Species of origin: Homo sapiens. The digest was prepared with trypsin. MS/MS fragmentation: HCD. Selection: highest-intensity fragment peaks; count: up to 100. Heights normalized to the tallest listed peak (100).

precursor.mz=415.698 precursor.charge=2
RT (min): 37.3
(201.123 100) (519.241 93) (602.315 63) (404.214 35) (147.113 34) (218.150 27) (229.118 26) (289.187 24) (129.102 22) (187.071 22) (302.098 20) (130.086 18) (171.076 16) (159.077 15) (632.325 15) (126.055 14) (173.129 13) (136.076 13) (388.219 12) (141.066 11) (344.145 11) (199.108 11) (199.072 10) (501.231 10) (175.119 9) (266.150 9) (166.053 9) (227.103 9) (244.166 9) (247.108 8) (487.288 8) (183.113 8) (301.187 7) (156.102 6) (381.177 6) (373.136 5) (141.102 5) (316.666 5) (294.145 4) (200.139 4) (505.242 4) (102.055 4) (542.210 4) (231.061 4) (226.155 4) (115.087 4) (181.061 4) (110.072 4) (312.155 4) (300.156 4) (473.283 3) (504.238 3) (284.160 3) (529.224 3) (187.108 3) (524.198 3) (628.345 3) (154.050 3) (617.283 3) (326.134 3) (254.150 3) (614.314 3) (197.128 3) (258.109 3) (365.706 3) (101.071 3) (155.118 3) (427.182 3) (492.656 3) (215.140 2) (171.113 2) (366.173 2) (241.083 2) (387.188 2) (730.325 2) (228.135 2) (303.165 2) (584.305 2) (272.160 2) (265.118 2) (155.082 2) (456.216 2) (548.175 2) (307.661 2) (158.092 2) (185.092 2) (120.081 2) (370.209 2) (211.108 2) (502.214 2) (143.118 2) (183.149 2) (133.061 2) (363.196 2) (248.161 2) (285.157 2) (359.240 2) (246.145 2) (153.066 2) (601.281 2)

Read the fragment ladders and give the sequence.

The precursor's neutral mass is 829.381 Da, given m/z 415.698 and charge 2+.

Reading from the C-terminal end, the y series starts at water plus a proton (19.018):
y1 147.113: +128.095 = K
y2 218.150: +71.037 = A
y3 289.187: +71.037 = A
y4 404.214: +115.027 = D
y5 519.241: +115.027 = D
y6 632.325: +113.084 = L/I
The last y ion falls 198.06 short of MH+, which corresponds to a gap that this step does not resolve

Starting from a proton (1.007), the b series reads from the N-terminus:
b(n) 199.072: +198.065 = a gap that this step does not resolve
b(n) 312.155: +113.083 = L/I
b(n) 427.182: +115.027 = D
b(n) 542.210: +115.028 = D
From: last b ion; to: whole peptide (MH+ - H2O); difference: 270.17 = a gap that this step does not resolve

What the steps support is [gap 198.065]LDDAAK; they leave the rest open. L stands for leucine or isoleucine, which have the same mass.

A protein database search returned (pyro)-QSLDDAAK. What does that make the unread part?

198.065 Da is (pyro)-QS, whose residues add up to 198.064.
The peptide's calculated mass is 829.382 Da.

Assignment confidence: 99%
Peak labels: {"y2-NH3": 201.123, "y5": 519.241, "y4": 404.214, "y1": 147.113, "y2": 218.150, "int(LD)": 229.118, "y3": 289.187, "y1-H2O": 129.102, "int(DA)": 187.071, "int(DDA)": 302.098, "y1-NH3": 130.086, "a2": 171.076, "int(DA-CO)": 159.077, "y6": 632.325, "int(LDD)": 344.145, "b2": 199.072, "y5-H2O": 501.231, "int(DDAA)": 373.136, "y6++": 316.666, "b3-H2O": 294.145, "y2-H2O": 200.139, "b5": 542.210, "int(DD)": 231.061, "b2-H2O": 181.061, "b3": 312.155, "a3": 284.160, "b5-H2O": 524.198, "y6-H2O": 614.314, "int(DAA)": 258.109, "immonium Q": 101.071, "b4": 427.182, "y4-NH3": 387.188, "y3-NH3": 272.160, "y6-H2O++": 307.661, "y5-NH3": 502.214}